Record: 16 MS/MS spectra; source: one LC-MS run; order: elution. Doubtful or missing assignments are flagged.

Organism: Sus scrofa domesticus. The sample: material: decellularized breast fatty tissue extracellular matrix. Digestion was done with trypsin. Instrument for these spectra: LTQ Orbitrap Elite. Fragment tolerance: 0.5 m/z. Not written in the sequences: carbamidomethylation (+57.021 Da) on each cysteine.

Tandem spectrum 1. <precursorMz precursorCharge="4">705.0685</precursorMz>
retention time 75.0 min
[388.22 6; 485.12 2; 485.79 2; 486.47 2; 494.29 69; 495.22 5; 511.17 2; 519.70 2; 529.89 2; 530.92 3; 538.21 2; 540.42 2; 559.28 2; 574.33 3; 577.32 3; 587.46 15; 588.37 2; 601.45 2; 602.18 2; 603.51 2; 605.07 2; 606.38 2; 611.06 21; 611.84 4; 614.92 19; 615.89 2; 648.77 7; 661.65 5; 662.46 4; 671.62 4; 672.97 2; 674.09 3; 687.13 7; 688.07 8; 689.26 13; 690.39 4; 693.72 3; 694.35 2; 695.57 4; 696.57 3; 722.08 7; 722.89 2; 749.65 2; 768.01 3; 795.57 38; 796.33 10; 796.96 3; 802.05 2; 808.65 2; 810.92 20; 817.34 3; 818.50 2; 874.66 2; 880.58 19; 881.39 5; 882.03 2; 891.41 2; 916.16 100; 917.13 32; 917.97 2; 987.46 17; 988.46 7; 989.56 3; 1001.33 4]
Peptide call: unassigned
Precursor neutral mass: 2816.245 Da

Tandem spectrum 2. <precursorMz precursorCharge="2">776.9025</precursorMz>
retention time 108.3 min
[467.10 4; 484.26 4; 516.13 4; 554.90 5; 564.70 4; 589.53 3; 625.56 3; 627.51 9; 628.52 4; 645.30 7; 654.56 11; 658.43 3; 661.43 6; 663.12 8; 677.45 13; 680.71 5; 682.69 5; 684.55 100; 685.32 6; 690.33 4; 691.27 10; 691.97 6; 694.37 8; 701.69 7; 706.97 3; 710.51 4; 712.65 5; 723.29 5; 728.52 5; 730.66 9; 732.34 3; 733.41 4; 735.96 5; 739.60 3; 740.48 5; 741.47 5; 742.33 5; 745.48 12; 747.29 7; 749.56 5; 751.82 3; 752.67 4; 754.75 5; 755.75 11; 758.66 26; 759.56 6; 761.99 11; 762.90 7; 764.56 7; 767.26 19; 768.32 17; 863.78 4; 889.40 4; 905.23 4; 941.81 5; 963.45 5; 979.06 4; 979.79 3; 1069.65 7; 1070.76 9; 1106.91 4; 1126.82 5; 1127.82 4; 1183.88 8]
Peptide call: ANP[Oxidation]AGGPLEDVVIER (more likely than not, 75%)
Precursor neutral mass: 1551.790 Da
What each peak is:
b6+ 484.26
b8-NH3+ 677.45
y13++ 684.55
b8+ 694.37
y6+ 730.66
y9+ 1069.65
y10+ 1126.82
y10+ isotope 1127.82
y11+ 1183.88

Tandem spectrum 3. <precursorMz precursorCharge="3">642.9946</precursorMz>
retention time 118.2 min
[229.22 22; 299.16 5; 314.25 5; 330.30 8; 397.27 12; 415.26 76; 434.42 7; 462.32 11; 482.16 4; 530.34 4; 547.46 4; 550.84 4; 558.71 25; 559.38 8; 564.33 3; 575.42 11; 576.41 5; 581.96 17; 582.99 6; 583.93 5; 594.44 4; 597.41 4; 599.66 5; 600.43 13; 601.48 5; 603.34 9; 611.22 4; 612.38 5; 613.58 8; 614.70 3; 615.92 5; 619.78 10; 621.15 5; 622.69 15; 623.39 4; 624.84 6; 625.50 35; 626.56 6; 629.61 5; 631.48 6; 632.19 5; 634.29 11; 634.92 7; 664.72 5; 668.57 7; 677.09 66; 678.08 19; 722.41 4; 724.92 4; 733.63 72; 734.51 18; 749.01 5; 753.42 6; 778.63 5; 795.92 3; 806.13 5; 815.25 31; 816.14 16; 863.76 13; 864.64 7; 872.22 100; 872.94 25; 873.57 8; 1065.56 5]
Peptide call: ALNYIFENSFKPEAGAR (highly likely, 90%)
Mods: none
Bond coverage: 7 of 16
Precursor neutral mass: 1925.962 Da
Peptide ends: one end was not made by the enzyme
Residues whose order the peaks leave open: E7-K11, P12-R17
What each peak is:
y2-NH3+ 229.22
b3+ 299.16
b4+ 462.32
b5+ 575.42
b5+ isotope 576.41
y15+++ 581.96
y6+ 600.43
y6+ isotope 601.48
y11++ 603.34
y16+++ 619.78
y12++ 677.09
b6+ 722.41
y13++ 733.63
y14++ 815.25
y15++ 872.22

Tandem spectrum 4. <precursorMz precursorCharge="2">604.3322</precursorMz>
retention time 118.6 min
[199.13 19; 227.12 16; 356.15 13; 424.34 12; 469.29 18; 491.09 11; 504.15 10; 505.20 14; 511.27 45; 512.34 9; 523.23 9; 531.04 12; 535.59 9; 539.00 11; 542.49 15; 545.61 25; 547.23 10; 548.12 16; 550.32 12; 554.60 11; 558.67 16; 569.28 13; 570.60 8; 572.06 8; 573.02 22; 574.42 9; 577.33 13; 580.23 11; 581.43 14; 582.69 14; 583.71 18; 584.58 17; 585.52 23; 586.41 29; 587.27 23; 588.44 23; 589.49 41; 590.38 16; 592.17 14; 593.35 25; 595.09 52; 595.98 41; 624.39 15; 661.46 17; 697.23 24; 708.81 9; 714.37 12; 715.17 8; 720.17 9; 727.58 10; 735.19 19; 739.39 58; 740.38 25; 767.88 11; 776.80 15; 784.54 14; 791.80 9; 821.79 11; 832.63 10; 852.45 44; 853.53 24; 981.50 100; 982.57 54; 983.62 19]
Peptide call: LLELDLSYNK (almost certain, 99%)
Mods: none
Bond coverage: 6 of 9
Precursor neutral mass: 1206.650 Da
Peptide ends: one end was not made by the enzyme
Residues whose order the peaks leave open: Y8-K10
What each peak is:
a2+ 199.13
b2+ 227.12
b3+ 356.15
y3+ 424.34
b4+ 469.29
y4+ 511.27
y4+ isotope 512.34
precursor-H2O++ 595.09
y5+ 624.39
y6+ 739.39
y6+ isotope 740.38
b7+ 784.54
y7+ 852.45
y7+ isotope 853.53
y8+ 981.50
y8+ isotope 982.57

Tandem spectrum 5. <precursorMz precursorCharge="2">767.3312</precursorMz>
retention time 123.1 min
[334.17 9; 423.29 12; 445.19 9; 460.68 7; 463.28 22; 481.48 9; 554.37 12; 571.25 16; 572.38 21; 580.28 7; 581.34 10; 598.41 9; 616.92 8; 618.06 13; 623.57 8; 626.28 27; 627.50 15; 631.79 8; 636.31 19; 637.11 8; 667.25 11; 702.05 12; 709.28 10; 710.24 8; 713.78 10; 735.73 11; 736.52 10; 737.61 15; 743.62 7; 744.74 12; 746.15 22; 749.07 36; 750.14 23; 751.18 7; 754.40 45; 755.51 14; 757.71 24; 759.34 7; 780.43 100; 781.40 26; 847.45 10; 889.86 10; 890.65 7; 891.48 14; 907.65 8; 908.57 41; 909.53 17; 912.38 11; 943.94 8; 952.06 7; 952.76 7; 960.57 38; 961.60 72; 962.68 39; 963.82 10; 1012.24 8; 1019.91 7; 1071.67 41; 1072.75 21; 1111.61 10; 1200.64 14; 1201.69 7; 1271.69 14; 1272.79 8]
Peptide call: DFAEYQPEMFEK (almost certain, 99%)
Mods: none
Bond coverage: 7 of 11
Precursor neutral mass: 1532.648 Da
Peptide ends: one end was not made by the enzyme
Residues whose order the peaks leave open: D1-F2, P7-E8, F10-K12
What each peak is:
b3+ 334.17
y3+ 423.29
b4-H2O+ 445.19
b4+ 463.28
y4+ 554.37
a5+ 598.41
b5+ 626.28
y10++ 636.31
b6+ 754.40
b6+ isotope 755.51
y6+ 780.43
y6+ isotope 781.40
y7-NH3+ 891.48
y7+ 908.57
y7+ isotope 909.53
y8+ 1071.67
y8+ isotope 1072.75
b9+ 1111.61
y9+ 1200.64
y9+ isotope 1201.69
y10+ 1271.69
y10+ isotope 1272.79

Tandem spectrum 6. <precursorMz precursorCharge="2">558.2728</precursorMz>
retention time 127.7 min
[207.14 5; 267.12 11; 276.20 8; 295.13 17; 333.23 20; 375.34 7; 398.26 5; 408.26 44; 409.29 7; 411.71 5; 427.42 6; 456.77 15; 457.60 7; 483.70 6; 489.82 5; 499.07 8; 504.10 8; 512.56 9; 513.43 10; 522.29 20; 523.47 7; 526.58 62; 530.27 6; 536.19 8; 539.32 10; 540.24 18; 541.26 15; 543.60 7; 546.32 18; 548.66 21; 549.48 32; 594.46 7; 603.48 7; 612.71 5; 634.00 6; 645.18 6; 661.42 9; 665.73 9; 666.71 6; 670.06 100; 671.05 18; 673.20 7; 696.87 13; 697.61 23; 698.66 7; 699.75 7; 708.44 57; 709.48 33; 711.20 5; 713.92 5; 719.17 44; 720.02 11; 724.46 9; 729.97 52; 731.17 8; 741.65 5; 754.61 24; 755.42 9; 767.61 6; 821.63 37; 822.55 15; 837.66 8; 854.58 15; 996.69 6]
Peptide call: unassigned
Precursor neutral mass: 1114.531 Da

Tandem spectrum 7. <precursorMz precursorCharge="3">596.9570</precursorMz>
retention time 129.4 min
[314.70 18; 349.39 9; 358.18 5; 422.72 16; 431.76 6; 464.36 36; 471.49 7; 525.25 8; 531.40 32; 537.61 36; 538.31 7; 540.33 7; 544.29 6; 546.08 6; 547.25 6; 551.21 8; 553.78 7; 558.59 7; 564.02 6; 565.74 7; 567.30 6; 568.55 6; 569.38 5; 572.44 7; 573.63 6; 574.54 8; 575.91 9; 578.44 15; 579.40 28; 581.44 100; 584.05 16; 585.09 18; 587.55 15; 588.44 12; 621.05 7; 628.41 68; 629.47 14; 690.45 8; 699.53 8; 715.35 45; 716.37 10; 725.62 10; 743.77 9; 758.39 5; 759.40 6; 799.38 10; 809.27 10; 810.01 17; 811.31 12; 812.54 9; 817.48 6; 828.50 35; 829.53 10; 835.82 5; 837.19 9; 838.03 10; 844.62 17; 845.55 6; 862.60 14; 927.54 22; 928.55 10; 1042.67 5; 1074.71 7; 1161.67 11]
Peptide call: HFSDLVEVFSPPGSDR (highly likely, 90%)
Mods: none
Bond coverage: 6 of 15
Precursor neutral mass: 1787.849 Da
Peptide ends: one end was not made by the enzyme
Residues whose order the peaks leave open: H1-V6, P12-R16
What each peak is:
y8++ 431.76
b8++ 464.36
y5+ 531.40
b9++ 537.61
y10++ 546.08
b10++ 581.44
b11-H2O++ 621.05
y6+ 628.41
y6+ isotope 629.47
b6+ 699.53
y7+ 715.35
y7+ isotope 716.37
y15-H2O++ 817.48
b7+ 828.50
b7+ isotope 829.53
y8+ 862.60
b8+ 927.54
b8+ isotope 928.55
b9+ 1074.71
b10+ 1161.67

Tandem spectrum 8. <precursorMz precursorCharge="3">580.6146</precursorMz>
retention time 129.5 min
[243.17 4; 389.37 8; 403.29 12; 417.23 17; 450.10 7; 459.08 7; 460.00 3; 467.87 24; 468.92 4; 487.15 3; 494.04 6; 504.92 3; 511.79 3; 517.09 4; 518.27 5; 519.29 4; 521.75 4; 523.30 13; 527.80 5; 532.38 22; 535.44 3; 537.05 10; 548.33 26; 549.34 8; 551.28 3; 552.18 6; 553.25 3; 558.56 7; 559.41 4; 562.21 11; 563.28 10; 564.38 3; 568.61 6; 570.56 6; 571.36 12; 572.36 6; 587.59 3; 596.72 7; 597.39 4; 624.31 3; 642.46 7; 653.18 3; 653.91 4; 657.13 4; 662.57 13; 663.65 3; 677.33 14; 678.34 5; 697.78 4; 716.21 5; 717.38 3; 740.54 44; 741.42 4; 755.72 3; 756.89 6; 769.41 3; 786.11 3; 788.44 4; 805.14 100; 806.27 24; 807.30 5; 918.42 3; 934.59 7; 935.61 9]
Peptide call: EQMMREKEELM[Oxidation]LR with an M+1 precursor (highly likely, 95%)
Mods: oxidation on M11
Bond coverage: 4 of 12
Precursor neutral mass: 1738.822 Da (M+1 peak)
Residues whose order the peaks leave open: E1-R5, K7-E8, L10-R13
What each peak is:
b6++ 403.29
y3-H2O+ 417.23
y7++ 467.87
y8++ 532.38
y4+ 548.33
y4+ isotope 549.34
y5+ 677.33
y5+ isotope 678.34
b6+ or y12++ 805.14
y7+ 934.59

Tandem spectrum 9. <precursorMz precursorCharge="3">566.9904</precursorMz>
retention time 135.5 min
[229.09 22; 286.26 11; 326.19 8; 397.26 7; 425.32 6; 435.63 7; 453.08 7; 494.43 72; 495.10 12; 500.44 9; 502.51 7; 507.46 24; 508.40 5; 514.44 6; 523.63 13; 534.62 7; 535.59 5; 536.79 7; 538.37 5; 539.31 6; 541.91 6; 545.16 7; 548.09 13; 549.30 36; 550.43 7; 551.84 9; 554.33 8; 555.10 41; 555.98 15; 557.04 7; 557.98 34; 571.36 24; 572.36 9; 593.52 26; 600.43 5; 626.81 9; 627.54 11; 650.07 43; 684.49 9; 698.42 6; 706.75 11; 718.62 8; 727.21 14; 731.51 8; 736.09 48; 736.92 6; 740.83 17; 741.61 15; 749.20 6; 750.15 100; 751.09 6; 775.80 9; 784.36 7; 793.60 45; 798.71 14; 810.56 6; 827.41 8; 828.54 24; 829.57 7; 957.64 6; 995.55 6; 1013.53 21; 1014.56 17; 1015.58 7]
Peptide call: LSSLIIIMPHHVEPL (almost certain, 99%)
Mods: none
Bond coverage: 9 of 14
Precursor neutral mass: 1697.949 Da
Peptide ends: one end was not made by the enzyme
Residues whose order the peaks leave open: I7-M8, H10-E13, P14-L15
What each peak is:
y2+ 229.09
y13+++ 500.44
b5+ 514.44
b14+++ or y14-H2O+++ 523.63
y9++ 536.79
y10++ 593.52
b6+ 627.54
y11++ 650.07
y12++ 706.75
b13-H2O++ 727.21
y6+ 731.51
b13++ 736.09
y13++ 750.15
b14-H2O++ 775.80
y14++ 793.60
y7-H2O+ 810.56
y7+ 828.54
y7+ isotope 829.57

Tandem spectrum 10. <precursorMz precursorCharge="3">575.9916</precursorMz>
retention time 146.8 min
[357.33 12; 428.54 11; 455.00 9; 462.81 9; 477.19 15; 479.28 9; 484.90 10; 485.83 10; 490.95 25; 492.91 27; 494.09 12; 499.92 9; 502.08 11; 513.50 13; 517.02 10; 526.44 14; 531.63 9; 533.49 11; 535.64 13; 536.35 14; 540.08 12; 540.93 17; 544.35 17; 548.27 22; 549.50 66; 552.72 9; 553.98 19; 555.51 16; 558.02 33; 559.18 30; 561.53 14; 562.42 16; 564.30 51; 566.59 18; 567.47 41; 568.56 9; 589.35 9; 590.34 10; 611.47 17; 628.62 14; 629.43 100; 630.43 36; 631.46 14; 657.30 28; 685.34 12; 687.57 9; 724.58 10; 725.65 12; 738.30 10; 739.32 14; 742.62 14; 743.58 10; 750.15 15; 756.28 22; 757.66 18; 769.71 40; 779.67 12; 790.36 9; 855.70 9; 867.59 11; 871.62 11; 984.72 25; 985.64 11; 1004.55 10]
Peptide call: GLNQMIVVELGTNPLK (highly likely, 90%)
Mods: none
Bond coverage: 7 of 15
Precursor neutral mass: 1724.953 Da
Peptide ends: one end was not made by the enzyme
Residues whose order the peaks leave open: G1-M5, G11-T12, P14-K16
What each peak is:
y3+ 357.33
b8++ 428.54
b9++ 492.91
y10++ 535.64
b5+ 544.35
b10++ 549.50
b12++ 628.62
y6+ 629.43
y6+ isotope 630.43
b6+ or y12++ 657.30
y7+ 742.62
y14-H2O++ 769.71
y8+ 871.62
b9+ 984.72
b9+ isotope 985.64

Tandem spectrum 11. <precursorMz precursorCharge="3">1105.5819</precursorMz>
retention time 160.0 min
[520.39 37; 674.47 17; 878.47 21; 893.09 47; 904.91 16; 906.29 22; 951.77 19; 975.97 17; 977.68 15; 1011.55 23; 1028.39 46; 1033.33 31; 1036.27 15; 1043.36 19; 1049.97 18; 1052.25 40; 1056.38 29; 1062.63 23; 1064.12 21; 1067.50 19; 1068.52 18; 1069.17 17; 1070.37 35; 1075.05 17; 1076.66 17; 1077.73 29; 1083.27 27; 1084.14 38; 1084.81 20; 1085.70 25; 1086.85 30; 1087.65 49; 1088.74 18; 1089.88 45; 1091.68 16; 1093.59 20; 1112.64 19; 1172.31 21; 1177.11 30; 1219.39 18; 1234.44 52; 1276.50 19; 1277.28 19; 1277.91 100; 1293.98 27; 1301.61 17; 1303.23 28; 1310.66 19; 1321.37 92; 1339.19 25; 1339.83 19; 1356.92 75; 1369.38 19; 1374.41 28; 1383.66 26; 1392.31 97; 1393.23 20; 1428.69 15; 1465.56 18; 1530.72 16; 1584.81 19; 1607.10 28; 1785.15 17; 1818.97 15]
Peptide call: DVFGLAASSDQLNVISCQGLVTPGRP[Oxidation]GISLVK (less likely, 20%); alternatively DVFGLAASSDQLNVISCQGLVTP[Oxidation]GRPGISLVK (less likely, 15%)
Localization is not certain.
Precursor neutral mass: 3313.724 Da
What each peak is for the first candidate:
y10++ 520.39
b7+ 674.47
y17++ 893.09
y26+++ 904.91
y20++ 1056.38
y31+++ 1067.50
b11+ 1091.68
y21++ 1112.64
y22++ 1177.11
y23++ 1234.44
y24++ 1277.91
b25++ 1293.98
b13-NH3+ 1301.61
y25++ 1321.37
y26++ 1356.92
y27++ 1392.31
b15+ 1530.72
b31++ 1584.81
y17+ 1785.15

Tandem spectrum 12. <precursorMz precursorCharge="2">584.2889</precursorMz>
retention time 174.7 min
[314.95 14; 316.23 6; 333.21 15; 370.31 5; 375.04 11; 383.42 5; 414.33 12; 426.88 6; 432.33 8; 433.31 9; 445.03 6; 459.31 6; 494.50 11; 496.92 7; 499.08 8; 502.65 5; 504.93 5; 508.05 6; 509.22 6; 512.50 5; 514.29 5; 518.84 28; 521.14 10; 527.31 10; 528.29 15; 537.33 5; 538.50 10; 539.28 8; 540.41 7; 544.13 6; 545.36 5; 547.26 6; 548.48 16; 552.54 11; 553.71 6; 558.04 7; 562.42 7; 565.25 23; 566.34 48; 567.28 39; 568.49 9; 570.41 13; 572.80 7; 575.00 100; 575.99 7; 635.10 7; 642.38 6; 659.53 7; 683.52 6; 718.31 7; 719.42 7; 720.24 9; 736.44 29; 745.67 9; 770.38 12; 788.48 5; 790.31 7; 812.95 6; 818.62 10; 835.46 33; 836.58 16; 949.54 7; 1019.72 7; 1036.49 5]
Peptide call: DFVM[Oxidation]NLVNSL (almost certain, 99%)
Mods: oxidation on M4
Bond coverage: 5 of 9
Precursor neutral mass: 1166.563 Da
Peptide ends: one end was not made by the enzyme
Residues whose order the peaks leave open: D1-M4, N5-L6
What each peak is:
y3-NH3+ 316.23
y3+ 333.21
y4-H2O+ 414.33
y4+ 432.33
y5-H2O+ 527.31
y5-NH3+ 528.29
precursor-H2O++ 575.00
y6-NH3+ 642.38
y6+ 659.53
b6-H2O+ 718.31
b6+ 736.44
y7-H2O+ 788.48
b7+ 835.46
b7+ isotope 836.58
b8+ 949.54
b9+ 1036.49

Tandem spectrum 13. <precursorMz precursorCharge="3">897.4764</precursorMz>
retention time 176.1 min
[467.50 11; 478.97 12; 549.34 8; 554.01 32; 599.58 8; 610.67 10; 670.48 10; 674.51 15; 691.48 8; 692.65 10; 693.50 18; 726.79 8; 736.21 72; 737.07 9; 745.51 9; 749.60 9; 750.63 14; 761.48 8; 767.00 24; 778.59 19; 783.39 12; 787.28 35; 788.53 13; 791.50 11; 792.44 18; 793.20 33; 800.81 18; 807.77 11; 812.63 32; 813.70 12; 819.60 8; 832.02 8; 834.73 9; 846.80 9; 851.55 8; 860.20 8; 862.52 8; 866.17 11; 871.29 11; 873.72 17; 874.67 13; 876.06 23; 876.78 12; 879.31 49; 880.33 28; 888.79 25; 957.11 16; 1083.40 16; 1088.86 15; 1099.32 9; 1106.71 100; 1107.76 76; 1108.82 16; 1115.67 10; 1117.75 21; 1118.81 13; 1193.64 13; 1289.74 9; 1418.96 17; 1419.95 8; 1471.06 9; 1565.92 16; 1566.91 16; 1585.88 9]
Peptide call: YLVWESLPEPGQAIPTYAVTSVLR with an M+1 precursor (more likely than not, 75%); alternatively YLVWESLPEPGQ[Deamidated]AIPTYAVTSVLR (less likely, 10%)
Either deamidation, or the instrument picked a heavier isotope.
Precursor neutral mass: 2689.407 Da (M+1 peak)
What each peak is for the first candidate:
y10++ 554.01
y11++ 610.67
y6+ 674.51
b5+ 691.48
b13++ 736.21
y7+ 745.51
b6-NH3+ 761.48
b6+ 778.59
y15++ 787.28
b14++ 792.44
y16++ 851.55
y10+ 1106.71
y10+ isotope 1107.76
b9+ 1117.75
b9+ isotope 1118.81
y13+ 1418.96
y13+ isotope 1419.95
b13+ 1471.06
b14-H2O+ 1565.92
b14-H2O+ isotope 1566.91

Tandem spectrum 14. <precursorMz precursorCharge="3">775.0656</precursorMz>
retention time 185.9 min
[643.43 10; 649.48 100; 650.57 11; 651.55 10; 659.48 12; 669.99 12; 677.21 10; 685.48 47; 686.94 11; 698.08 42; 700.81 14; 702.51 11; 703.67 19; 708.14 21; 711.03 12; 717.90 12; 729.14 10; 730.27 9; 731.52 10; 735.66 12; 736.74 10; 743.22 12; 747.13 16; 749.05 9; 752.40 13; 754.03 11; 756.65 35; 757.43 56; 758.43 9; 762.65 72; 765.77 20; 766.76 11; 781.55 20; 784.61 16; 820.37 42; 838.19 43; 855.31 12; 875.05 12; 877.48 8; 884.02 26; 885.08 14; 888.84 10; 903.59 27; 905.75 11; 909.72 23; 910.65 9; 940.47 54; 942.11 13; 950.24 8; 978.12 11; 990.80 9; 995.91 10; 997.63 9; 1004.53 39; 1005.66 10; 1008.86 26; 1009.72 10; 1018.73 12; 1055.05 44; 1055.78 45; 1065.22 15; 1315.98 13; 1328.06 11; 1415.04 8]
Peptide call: AELEEIAFDPSLVFIPTEFR (highly likely, 90%)
Mods: none
Bond coverage: 8 of 19
Precursor neutral mass: 2322.175 Da
Peptide ends: one end was not made by the enzyme
Residues whose order the peaks leave open: A1-I6, P10-L12, P16-R20
What each peak is:
y5+ 649.48
y5+ isotope 650.57
b6+ 685.48
b13++ 708.14
y12++ 711.03
b7+ 756.65
y6+ 762.65
b14++ 781.55
y13++ 784.61
y14++ 820.37
b15++ 838.19
b8+ 903.59
y7+ 909.72
y7+ isotope 910.65
y8+ 1008.86
y8+ isotope 1009.72
b9+ 1018.73
b12+ 1315.98
b13+ 1415.04

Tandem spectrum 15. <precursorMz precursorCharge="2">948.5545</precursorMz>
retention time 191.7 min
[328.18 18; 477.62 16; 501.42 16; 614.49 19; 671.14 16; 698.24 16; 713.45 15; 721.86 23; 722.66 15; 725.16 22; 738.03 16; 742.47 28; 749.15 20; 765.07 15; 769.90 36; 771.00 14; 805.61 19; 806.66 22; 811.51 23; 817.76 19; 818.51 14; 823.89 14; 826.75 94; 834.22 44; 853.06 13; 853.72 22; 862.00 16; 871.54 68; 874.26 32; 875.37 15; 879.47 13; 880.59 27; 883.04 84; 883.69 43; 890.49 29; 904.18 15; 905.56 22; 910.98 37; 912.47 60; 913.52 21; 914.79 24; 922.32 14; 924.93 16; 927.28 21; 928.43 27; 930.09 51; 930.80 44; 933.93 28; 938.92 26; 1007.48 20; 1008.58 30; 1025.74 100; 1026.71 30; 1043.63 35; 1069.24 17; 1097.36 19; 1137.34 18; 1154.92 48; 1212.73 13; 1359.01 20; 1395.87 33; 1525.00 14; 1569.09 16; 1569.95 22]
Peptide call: LLTPITTLTAEQIQQLL (highly likely, 90%)
Mods: none
Bond coverage: 6 of 16
Precursor neutral mass: 1895.094 Da
Peptide ends: one end was not made by the enzyme
Residues whose order the peaks leave open: L1-T3, P4-L8, T9-A10, Q14-L17
What each peak is:
b3+ 328.18
y4+ 501.42
y5+ 614.49
y6+ 742.47
b8+ 853.72
y7+ 871.54
b10+ 1025.74
b10+ isotope 1026.71
y9+ 1043.63
b13+ 1395.87

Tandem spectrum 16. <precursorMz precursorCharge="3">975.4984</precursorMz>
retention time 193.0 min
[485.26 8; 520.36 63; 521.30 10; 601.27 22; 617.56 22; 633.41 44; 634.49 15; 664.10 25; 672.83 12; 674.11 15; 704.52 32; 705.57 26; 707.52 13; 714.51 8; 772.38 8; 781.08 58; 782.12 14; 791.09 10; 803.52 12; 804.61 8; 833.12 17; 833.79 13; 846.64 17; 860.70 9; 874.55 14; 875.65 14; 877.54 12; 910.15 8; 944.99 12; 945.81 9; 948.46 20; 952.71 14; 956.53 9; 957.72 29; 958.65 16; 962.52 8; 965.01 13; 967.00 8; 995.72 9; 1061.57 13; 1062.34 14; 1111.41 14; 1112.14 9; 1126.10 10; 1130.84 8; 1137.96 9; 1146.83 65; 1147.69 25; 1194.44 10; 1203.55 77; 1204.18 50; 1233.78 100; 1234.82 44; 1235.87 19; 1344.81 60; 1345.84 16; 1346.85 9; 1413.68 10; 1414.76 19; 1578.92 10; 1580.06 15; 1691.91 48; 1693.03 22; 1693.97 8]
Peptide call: GIGNADITEMQTISFIPDFAVAIPTFR (highly likely, 90%)
Mods: none
Bond coverage: 10 of 26
Precursor neutral mass: 2923.473 Da
Peptide ends: one end was not made by the enzyme
Residues whose order the peaks leave open: G1-M10, Q11-I13, S14-F15, P17-D18, P24-R27
What each peak is:
y4+ 520.36
y4+ isotope 521.30
y11++ 617.56
y5+ 633.41
y5+ isotope 634.49
b13-H2O++ 664.10
b13++ 672.83
y12++ 674.11
y6+ 704.52
b14-H2O++ 707.52
a8+ 714.51
b15-H2O++ 781.08
y14++ 791.09
y7+ 803.52
y7+ isotope 804.61
b16++ 846.64
y8+ 874.55
b18++ 952.71
y17++ 962.52
b20++ 1061.57
b21++ 1111.41
b22++ 1146.83
b23++ 1203.55
y11+ 1233.78
y11+ isotope 1234.82
b13+ 1344.81
b13+ isotope 1345.84
y12+ 1346.85
b14-NH3+ 1414.76
b15+ 1578.92
b16+ 1691.91
b16+ isotope 1693.03